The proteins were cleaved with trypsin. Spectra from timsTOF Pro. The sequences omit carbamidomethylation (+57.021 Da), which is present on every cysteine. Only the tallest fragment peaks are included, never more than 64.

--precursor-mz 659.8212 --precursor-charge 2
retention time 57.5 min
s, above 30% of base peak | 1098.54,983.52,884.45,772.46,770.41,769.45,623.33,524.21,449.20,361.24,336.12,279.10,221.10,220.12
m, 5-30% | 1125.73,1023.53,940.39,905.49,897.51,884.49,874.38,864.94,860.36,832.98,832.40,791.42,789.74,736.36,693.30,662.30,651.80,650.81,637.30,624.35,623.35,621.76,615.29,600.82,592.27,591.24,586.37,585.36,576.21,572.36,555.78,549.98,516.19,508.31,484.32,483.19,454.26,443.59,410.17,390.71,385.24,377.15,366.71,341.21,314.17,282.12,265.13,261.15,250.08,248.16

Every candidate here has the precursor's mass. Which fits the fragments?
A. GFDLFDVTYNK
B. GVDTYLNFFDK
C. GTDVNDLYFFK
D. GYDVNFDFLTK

D; GYDVNFDFLTK.

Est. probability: 99%
Assigned peaks:
* 884.45 = y7
* 524.21 = NFDF internal
* 336.12 = b3
* 983.52 = y8
* 770.41 = y6
* 361.24 = y3
* 623.33 = y5
* 1098.54 = y9
* 248.16 = y2
* 508.31 = y4
* 650.81 = p-H2O++
* 377.15 = NFD internal
* 940.39 = b8-H2O